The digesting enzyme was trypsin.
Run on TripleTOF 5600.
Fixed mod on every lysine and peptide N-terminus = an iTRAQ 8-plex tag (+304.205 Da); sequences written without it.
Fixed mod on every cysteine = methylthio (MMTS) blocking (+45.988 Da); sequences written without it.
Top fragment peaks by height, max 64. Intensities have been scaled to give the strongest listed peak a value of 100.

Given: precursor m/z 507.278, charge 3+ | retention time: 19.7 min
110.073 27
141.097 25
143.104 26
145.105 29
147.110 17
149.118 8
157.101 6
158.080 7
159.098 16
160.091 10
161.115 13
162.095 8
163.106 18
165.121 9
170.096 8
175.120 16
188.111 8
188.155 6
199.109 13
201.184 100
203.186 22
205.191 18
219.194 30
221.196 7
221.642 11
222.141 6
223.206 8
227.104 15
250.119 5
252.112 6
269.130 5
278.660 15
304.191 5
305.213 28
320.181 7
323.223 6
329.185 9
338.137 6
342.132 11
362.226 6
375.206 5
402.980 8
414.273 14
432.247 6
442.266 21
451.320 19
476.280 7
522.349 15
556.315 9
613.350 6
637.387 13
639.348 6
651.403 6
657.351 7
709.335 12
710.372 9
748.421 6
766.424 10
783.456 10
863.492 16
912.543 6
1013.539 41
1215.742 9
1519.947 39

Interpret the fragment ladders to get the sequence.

Precursor record: m/z 507.278 | charge 3+ | neutral mass 1518.812 Da.

For the y series, read from the C-terminus and start from water plus a proton (19.018):
y1 451.320: +432.302 = K(+304.21)
y2 522.349: +71.029 = A
y3 637.387: +115.038 = D
y4 766.424: +129.037 = E
y5 863.492: +97.068 = P
Remainder from the last y ion to MH+: 656.33 = an unassigned stretch

The b ladder begins at 1.007 (a proton) and is read from the N-terminus:
b1 442.266: +441.259 = H with the terminal +304.21
b2 556.315: +114.049 = N
b3 657.351: +101.036 = T

Assigned peptide HNTPEDAK, theoretical mass 1518.825 Da.

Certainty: 90%
Ion assignments: cleaved tag at 305.21; Imm-H at 110.07; b1 at 442.27; y1 at 451.32; y5 at 863.49; y2 at 522.35; b2^2+ at 278.66; a1 at 414.27; y3 at 637.39; b1^2+ at 221.64; int PED at 342.13; y4 at 766.42; b2 at 556.32; b3^2+ at 329.19; b3 at 657.35; b3-H2O^2+ at 320.18; b3-H2O at 639.35; y4-H2O at 748.42; y5^2+ at 432.25; y4-NH3^2+ at 375.21